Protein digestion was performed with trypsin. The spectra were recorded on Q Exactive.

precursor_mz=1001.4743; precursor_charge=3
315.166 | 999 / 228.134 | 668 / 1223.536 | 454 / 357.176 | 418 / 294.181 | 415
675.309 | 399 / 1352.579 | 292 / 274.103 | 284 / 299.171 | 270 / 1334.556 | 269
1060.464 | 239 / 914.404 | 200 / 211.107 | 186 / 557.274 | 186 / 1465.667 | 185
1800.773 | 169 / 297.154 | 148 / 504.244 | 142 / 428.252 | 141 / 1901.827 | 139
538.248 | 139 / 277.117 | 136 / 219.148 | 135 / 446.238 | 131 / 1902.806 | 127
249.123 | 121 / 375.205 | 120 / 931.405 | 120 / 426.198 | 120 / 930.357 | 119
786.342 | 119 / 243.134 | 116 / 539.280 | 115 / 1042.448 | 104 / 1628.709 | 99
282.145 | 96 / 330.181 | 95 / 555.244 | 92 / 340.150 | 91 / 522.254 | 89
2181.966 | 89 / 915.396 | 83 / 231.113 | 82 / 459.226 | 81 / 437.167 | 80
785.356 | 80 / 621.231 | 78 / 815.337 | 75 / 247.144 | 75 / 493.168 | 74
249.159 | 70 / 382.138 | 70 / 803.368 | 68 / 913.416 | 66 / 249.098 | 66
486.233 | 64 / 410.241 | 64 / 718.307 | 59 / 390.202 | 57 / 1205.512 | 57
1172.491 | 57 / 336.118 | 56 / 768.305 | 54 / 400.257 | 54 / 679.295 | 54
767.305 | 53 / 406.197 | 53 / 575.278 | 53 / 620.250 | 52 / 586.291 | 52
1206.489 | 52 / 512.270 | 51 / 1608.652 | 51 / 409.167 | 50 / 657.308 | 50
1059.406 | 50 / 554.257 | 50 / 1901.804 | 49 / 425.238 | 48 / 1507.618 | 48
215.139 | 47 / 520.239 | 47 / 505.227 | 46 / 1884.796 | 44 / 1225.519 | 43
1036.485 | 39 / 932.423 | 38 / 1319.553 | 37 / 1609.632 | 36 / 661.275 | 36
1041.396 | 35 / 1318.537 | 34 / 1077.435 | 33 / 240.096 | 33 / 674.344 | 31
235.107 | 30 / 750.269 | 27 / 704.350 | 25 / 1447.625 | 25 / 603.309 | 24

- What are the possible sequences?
  1) SINIEFVQAVTGDYLEYEQQHEDFK	99%

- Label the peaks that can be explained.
  y2: 294.18
y4: 538.25
y5: 675.31
y6: 803.37
y8: 1060.46
y9: 1223.54
y10: 1352.58
y11: 1465.67
y12: 1628.71
y14: 1800.77
y15: 1901.83
y17^2: 1036.49
b3: 315.17
b4: 428.25
b6: 704.35
y4-H2O: 520.24
y5-H2O: 657.31
y6-H2O: 785.36
y6-NH3: 786.34
y7-H2O: 913.42
y7-NH3: 914.40
y8-H2O: 1042.45
y9-H2O: 1205.51
y9-NH3: 1206.49
y10-H2O: 1334.56
y11-H2O: 1447.63
y15-NH3: 1884.80
y18-H2O: 2181.97
b3-H2O: 297.15
b4-H2O: 410.24
b5-H2O: 539.28
a4: 400.26
internal IE-CO: 215.14
internal FV-CO: 219.15
internal IN: 228.13
internal IE: 243.13
internal FV: 247.14
internal EF-CO: 249.12
internal TGD: 274.10
internal EF: 277.12
internal VQA: 299.17
internal GDY: 336.12
internal NIE: 357.18
internal FVQ: 375.21
internal HED: 382.14
internal IEF: 390.20
internal YLE: 406.20
internal TGDY: 437.17
internal FVQA: 446.24
internal NIEF: 504.24

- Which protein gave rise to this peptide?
  DNA-directed RNA polymerase subunit epsilon (rpoY, A0A0B6APS9), residues 41 to 65.

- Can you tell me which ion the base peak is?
  Ion: b3. m/z: 315.166. Corresponds to the first 3 residues (SIN), charge 1+.

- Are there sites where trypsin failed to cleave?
  Zero missed sites.

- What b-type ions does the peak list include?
  b3, b4 and b6.